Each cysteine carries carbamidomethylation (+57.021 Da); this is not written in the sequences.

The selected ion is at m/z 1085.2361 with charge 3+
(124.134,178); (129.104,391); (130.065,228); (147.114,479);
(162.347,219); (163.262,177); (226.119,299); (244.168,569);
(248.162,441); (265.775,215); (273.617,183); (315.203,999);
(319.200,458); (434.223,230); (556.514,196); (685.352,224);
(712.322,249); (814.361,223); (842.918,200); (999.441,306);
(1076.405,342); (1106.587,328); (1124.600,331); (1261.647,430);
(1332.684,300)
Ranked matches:
1. VSSPISNPQTLPQSSITLAANSSSSNVSAIAPK	60%
Precursor neutral mass: 3252.686 Da
Fragment matches:
  129.104 y1-H2O
  147.114 y1
  226.119 internal-PQ
  244.168 y2
  315.203 y3
  685.352 b7
  1106.587 b11-H2O
  1124.600 b11
  1261.647 y13
  1332.684 y14

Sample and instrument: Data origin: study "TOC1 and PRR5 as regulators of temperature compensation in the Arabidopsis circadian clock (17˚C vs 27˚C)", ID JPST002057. Species sampled: Arabidopsis thaliana. enzyme=trypsin. Tandem mass spectra were obtained on Orbitrap Exploris 480 by means of HCD fragmentation.